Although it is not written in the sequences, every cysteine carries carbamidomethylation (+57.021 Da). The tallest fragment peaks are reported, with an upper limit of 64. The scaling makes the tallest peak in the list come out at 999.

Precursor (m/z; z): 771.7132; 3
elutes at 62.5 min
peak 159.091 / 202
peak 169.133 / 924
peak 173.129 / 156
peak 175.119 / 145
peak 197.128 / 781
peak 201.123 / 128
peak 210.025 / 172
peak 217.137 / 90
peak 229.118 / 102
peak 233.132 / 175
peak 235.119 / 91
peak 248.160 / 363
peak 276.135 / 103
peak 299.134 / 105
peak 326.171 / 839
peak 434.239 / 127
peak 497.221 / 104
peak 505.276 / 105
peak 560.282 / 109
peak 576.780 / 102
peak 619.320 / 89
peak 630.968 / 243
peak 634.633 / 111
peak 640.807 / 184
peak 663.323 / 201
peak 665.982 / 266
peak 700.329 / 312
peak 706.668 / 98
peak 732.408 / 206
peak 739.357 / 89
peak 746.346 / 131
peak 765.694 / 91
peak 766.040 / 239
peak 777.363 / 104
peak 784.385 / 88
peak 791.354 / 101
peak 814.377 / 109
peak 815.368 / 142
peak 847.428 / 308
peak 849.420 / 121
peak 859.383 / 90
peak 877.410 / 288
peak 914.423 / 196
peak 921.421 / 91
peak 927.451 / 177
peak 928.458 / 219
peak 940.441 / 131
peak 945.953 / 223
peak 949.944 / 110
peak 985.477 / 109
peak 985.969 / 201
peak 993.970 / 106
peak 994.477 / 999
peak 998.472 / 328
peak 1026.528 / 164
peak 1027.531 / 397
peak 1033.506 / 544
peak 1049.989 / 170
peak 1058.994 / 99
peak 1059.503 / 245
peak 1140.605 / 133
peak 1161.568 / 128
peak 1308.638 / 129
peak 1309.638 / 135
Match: PVEPHGEMKFQWDLNAWTK (confident)
Modified residues: none
Calculated monoisotopic mass: 2312.1048 Da
Explained intensity: 65%
Bonds covered: 15 of 18
Termini: one end was not made by the enzyme
Residues whose order the peaks leave open: G6-E7, M8-K9, T18-K19
Identified fragments:
mz,ion
159.09,Imm-W
169.13,a2
197.13,b2
201.12,int(VE-CO)
229.12,int(VE)
235.12,int(PH)
248.16,y2
276.14,int(FQ)
326.17,b3
434.24,y3
505.28,y4
560.28,b5
576.78,b10^2
619.32,y5
640.81,b11^2
663.32,y16^3
732.41,y6
739.36,y18^3
746.35,b7
766.04,p-NH3^3
784.39,y12^2
791.35,b13^2
847.43,y7
859.38,b8-H2O
940.44,b16^2
945.95,y15^2
985.48,y16-H2O^2
985.97,y16-NH3^2
994.48,y16^2
1033.51,y8
1049.99,y17-H2O^2
1058.99,y17^2
1059.50,y17^2 M+1
1161.57,y9
1308.64,y10
1309.64,y10 M+1

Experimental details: The biological source of the sample is Homo sapiens. Sample conditions: strain: HEK293T; material: cells; genotype: FLAG-KAP1 overexpression. Proteolytic enzyme: trypsin. Instrument = Q Exactive; fragmentation = HCD.